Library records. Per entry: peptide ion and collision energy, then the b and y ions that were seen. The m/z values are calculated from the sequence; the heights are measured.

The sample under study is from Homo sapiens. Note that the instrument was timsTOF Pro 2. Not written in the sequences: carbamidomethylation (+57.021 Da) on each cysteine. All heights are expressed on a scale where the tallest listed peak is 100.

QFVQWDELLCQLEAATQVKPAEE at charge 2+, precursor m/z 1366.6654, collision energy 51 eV
'375.203': 50 = b3
'445.193': 99 = y4
'503.261': 22 = b4
'573.288': 47 = y5
'672.356': 100 = y6
'689.341': 22 = b5
'800.415': 36 = y7
'901.463': 48 = y8
'933.410': 11 = b7
'972.500': 31 = y9
'1043.537': 9 = y10
'1172.579': 10 = y11
'1285.663': 33 = y12
'1319.609': 22 = b10
'1413.722': 53 = y13
'1447.667': 28 = b11
'1573.753': 9 = y14

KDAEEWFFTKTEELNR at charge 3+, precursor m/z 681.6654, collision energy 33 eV
'402.246': 69 = y3
'445.241': 62 = y7++
'453.703': 23 = b7++
'495.764': 59 = y8++
'531.289': 72 = y4
'569.299': 54 = y9++
'573.251': 19 = b5
'577.761': 31 = b9++
'642.833': 68 = y10++
'660.331': 39 = y5
'692.333': 23 = b11++
'735.872': 33 = y11++
'759.331': 100 = b6
'761.379': 62 = y6
'800.394': 10 = y12++
'889.474': 30 = y7
'900.434': 44 = y14++
'906.399': 21 = b7
'957.947': 43 = y15++
'990.521': 29 = y8
'1053.468': 23 = b8
'1137.590': 34 = y9
'1154.515': 31 = b9
'1282.610': 49 = b10
'1284.658': 39 = y10

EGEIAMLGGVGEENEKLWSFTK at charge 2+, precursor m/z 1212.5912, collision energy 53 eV
'316.114': 54 = b3
'429.198': 38 = b4
'482.261': 100 = y4
'631.276': 85 = b6
'668.340': 92 = y5
'744.360': 48 = b7
'781.424': 23 = y6
'957.471': 23 = b10
'1272.578': 21 = b13
'1467.711': 19 = y12
'1680.823': 46 = y15

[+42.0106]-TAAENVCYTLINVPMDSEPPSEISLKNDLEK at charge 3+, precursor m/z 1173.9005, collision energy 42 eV
'215.103': 78 = b2
'286.140': 57 = b3
'415.182': 16 = b4
'529.225': 39 = b5
'628.294': 100 = b6
'686.870': 17 = y12++
'735.396': 43 = y13++
'746.404': 38 = y6
'799.917': 49 = y14++
'859.488': 36 = y7
'951.388': 38 = b8
'1014.993': 85 = y18++
'1121.549': 49 = y20++
'1165.519': 100 = b10
'1178.091': 38 = y21++
'1234.633': 32 = y22++
'1278.604': 14 = b11
'1285.157': 14 = y23++
'1366.689': 30 = y24++
'1446.704': 35 = y25++
'1469.785': 16 = y13
'1491.715': 49 = b13
'1553.260': 70 = y27++

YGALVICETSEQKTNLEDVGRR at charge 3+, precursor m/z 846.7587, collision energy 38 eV
'221.092': 25 = b2
'292.129': 40 = b3
'301.672': 11 = y5++
'405.213': 41 = b4
'487.310': 11 = y4
'504.282': 11 = b5
'530.281': 18 = y9++
'594.328': 11 = y10++
'617.366': 11 = b6
'658.357': 20 = y11++
'722.879': 11 = y12++
'766.395': 35 = y13++
'777.396': 14 = b7
'816.919': 21 = y14++
'847.906': 18 = b15++
'881.440': 24 = y15++
'904.448': 22 = b16++
'961.455': 74 = y16++
'1017.997': 100 = y17++
'1059.554': 11 = y9
'1067.531': 38 = y18++
'1124.073': 7 = y19++
'1159.592': 4 = y20++
'1188.103': 12 = y21++
'1351.620': 6 = b12

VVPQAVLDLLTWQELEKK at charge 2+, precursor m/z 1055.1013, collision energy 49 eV
'424.255': 100 = b4
'495.293': 56 = b5
'822.472': 27 = b8
'960.515': 26 = y7
'1174.647': 12 = y9
'1287.731': 31 = y10
'1402.758': 51 = y11
'1515.842': 25 = y12
'1614.910': 14 = y13

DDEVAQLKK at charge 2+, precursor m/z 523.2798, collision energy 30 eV
'231.061': 35 = b2
'275.208': 24 = y2
'360.104': 41 = b3
'388.292': 62 = y3
'459.172': 7 = b4
'516.350': 42 = y4
'530.209': 52 = b5
'587.388': 100 = y5
'658.268': 55 = b6
'686.456': 46 = y6
'771.352': 23 = b7
'815.499': 49 = y7
'930.525': 7 = y8